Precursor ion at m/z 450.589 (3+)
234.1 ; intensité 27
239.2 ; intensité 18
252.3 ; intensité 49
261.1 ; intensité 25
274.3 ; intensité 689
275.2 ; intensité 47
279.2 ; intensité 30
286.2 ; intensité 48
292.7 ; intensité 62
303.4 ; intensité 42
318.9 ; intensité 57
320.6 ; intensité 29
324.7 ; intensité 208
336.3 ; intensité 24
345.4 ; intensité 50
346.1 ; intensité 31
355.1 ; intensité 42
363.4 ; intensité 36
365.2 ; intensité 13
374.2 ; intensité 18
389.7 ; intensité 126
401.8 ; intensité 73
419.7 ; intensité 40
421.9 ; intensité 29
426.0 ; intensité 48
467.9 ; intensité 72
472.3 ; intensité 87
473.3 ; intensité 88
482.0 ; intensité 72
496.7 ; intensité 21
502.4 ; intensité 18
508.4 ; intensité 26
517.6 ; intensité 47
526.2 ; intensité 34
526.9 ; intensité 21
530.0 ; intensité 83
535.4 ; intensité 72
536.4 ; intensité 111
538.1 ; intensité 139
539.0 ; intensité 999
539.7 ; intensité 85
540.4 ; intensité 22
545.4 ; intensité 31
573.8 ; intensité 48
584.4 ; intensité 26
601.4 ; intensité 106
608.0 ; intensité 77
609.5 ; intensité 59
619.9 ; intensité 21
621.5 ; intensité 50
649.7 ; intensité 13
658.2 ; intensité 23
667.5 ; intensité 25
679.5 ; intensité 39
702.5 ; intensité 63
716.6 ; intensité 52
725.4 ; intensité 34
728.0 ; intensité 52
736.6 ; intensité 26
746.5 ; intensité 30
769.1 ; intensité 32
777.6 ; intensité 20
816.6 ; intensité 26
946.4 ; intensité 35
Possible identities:
1) (fo)-LKQHIEAIDVR	fairly high
Elemental formula: C59H100N18O18; Monoisotopic mass: 1348.7463 Da; Share of listed intensity explained: 50%; Bonds covered: 5 of 10; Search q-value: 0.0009; From protein: Apolipoprotein B-100 (APOB, P04114); Order not shown by the fragments: L1-H4, I8-D9, V10-R11
Matched peaks:
234.1 ; intensité 27 (?)
239.2 ; intensité 18 (?)
252.3 ; intensité 49 (?)
261.1 ; intensité 25 (?)
274.3 ; intensité 689 (y2)
275.2 ; intensité 47 (?)
279.2 ; intensité 30 (?)
286.2 ; intensité 48 (?)
292.7 ; intensité 62 (?)
303.4 ; intensité 42 (?)
318.9 ; intensité 57 (?)
320.6 ; intensité 29 (?)
324.7 ; intensité 208 (b5 2+)
336.3 ; intensité 24 (?)
345.4 ; intensité 50 (?)
346.1 ; intensité 31 (?)
355.1 ; intensité 42 (?)
363.4 ; intensité 36 (?)
365.2 ; intensité 13 (?)
374.2 ; intensité 18 (?)
389.7 ; intensité 126 (b6 2+)
401.8 ; intensité 73 (?)
419.7 ; intensité 40 (?)
421.9 ; intensité 29 (?)
426.0 ; intensité 48 (?)
467.9 ; intensité 72 (?)
472.3 ; intensité 87 (b8-H2O 2+)
473.3 ; intensité 88 (?)
482.0 ; intensité 72 (?)
496.7 ; intensité 21 (?)
502.4 ; intensité 18 (y4)
508.4 ; intensité 26 (?)
517.6 ; intensité 47 (?)
526.2 ; intensité 34 (?)
526.9 ; intensité 21 (?)
530.0 ; intensité 83 (b9-H2O 2+)
535.4 ; intensité 72 (b4)
536.4 ; intensité 111 (?)
538.1 ; intensité 139 (?)
539.0 ; intensité 999 (b9 2+)
539.7 ; intensité 85 (?)
540.4 ; intensité 22 (?)
545.4 ; intensité 31 (?)
573.8 ; intensité 48 (?)
584.4 ; intensité 26 (?)
601.4 ; intensité 106 (?)
608.0 ; intensité 77 (?)
609.5 ; intensité 59 (?)
619.9 ; intensité 21 (?)
621.5 ; intensité 50 (?)
649.7 ; intensité 13 (?)
658.2 ; intensité 23 (?)
667.5 ; intensité 25 (?)
679.5 ; intensité 39 (?)
702.5 ; intensité 63 (y6)
716.6 ; intensité 52 (?)
725.4 ; intensité 34 (?)
728.0 ; intensité 52 (?)
736.6 ; intensité 26 (?)
746.5 ; intensité 30 (?)
769.1 ; intensité 32 (?)
777.6 ; intensité 20 (b6)
816.6 ; intensité 26 (?)
946.4 ; intensité 35 (?)

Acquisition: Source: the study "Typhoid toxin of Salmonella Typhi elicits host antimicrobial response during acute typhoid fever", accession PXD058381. Origin (species): Homo sapiens. Experimental condition: material: blood plasma, immunodepleted of 14 abundant proteins. For digestion, trypsin was used. Mass spectrometer: LTQ Orbitrap Elite. Fragmentation method: CID. Expect fragment mass errors of up to 0.5 m/z.